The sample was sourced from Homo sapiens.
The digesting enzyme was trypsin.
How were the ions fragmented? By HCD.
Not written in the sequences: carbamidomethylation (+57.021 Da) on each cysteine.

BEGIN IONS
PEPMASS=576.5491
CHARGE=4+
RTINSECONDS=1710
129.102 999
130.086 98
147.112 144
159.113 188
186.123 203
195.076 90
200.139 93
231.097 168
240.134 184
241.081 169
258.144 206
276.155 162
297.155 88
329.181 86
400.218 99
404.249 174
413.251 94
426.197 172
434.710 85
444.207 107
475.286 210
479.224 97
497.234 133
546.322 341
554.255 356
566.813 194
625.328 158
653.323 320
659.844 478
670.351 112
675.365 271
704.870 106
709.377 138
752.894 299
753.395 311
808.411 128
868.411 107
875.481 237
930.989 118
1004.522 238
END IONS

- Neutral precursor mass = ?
  2302.167 Da = 4 × (m/z − 1.00728).

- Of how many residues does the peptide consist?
  The peptide is 22 residues long.

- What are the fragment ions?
  129.102,y1-H2O
130.086,y1-NH3
147.112,y1
186.123,int. GK
200.139,int. KA
231.097,a2
241.081,b2-H2O
258.144,y2-H2O
276.155,y2
329.181,y6-H2O 2+
400.218,int. EAAK
404.249,y3
426.197,b4-H2O
434.710,b9-H2O 2+
444.207,b4
475.286,y4
497.234,b5-H2O
546.322,y5
554.255,b6-H2O
566.813,y10 2+
653.323,b7-H2O
659.844,y12 2+
675.365,y6
709.377,y13 2+
752.894,y14 2+
753.395,y14 2+ 13C
808.411,y15-NH3 2+
868.411,b9-H2O
875.481,y8
1004.522,y9

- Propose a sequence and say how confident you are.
  EEGKAGVQSVGEKESLEAAKEK, 99%

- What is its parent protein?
  Zinc finger CCCH domain-containing protein 18 (ZC3H18, Q86VM9), residues 165 to 186.

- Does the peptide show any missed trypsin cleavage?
  The enzyme failed to cut after K4, K13 and K20, giving a count of 3.